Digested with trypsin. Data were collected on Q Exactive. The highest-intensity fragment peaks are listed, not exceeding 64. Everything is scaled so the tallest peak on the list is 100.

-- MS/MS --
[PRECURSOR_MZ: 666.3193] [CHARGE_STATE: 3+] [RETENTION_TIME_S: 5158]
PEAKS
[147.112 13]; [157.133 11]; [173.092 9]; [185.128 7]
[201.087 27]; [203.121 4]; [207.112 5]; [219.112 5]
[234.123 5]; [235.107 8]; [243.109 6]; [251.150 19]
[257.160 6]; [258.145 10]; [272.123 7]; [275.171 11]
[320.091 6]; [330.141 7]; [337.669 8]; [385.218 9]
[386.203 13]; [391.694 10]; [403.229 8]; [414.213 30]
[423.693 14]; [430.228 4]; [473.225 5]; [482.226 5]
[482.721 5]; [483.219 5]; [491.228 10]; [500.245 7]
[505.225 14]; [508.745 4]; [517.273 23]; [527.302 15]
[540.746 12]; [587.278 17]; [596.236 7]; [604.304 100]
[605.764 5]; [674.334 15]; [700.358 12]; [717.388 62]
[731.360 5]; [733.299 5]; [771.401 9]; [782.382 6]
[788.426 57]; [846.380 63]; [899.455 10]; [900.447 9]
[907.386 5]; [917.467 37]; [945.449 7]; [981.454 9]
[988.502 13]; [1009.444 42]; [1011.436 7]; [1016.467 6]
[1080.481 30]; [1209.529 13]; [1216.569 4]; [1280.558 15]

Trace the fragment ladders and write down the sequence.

Neutral precursor mass: 1995.936 Da, from m/z 666.3193 at charge 3+.

y series, reading in from the C-terminus, initial value water plus a proton (19.018):
y1 147.112: +128.094 = K
y2 275.171: +128.059 = Q
y3 403.229: +128.058 = Q
y4 517.273: +114.044 = N
y5 604.304: +87.031 = S
y6 717.388: +113.084 = L/I
y7 788.426: +71.038 = A
y8 917.467: +129.041 = E
y9 988.502: +71.035 = A
Taking the last y ion from MH+ leaves 1008.44 = an unread stretch

b series, reading in from the N-terminus, initial value a proton (1.007):
b2 251.150: +250.143 = maybe H + L/I; order not shown
b3 414.213: +163.063 = Y
b4 527.302: +113.089 = L/I
b5 674.334: +147.032 = M(+15.99)
b6 731.360: +57.026 = G
b7 846.380: +115.020 = D
b8 1009.444: +163.064 = Y
b9 1080.481: +71.037 = A
b10 1209.529: +129.048 = E
b11 1280.558: +71.029 = A

Sequence with mass gaps: [gap 250.143]YLM[Oxidation]GDYAEALSNQQK. Any L could be I.

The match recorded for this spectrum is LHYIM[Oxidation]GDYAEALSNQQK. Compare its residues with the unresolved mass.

Gap 250.143 -> LH (250.143)
Its calculated mass is 1995.936 Da, and the precursor gives 1995.936.

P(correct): 0.99
Ions assigned: 147.112 y1 | 157.133 internal AL-CO | 173.092 internal AE-CO | 185.128 internal AL | 201.087 internal AE | 207.112 internal YA-CO | 235.107 internal YA | 243.109 internal NQ | 251.150 b2 | 257.160 y2-H2O | 258.145 y2-NH3 | 272.123 internal AEA | 275.171 y2 | 320.091 internal M[Oxidation]GD | 330.141 internal SNQ | 337.669 b5++ | 385.218 y3-H2O | 386.203 y3-NH3 | 403.229 y3 | 414.213 b3 | 423.693 b7++ | 500.245 y4-NH3 | 505.225 b8++ | 517.273 y4 | 527.302 b4 | 540.746 b9++ | 587.278 y5-NH3 | 604.304 y5 | 674.334 b5 | 700.358 y6-NH3 | 717.388 y6 | 731.360 b6 | 771.401 y7-NH3 | 782.382 b7-CH4SO | 788.426 y7 | 846.380 b7 | 899.455 y8-H2O | 900.447 y8-NH3 | 917.467 y8 | 945.449 b8-CH4SO | 981.454 a8 | 988.502 y9 | 1009.444 b8 | 1080.481 b9 | 1209.529 b10 | 1216.569 b11-CH4SO | 1280.558 b11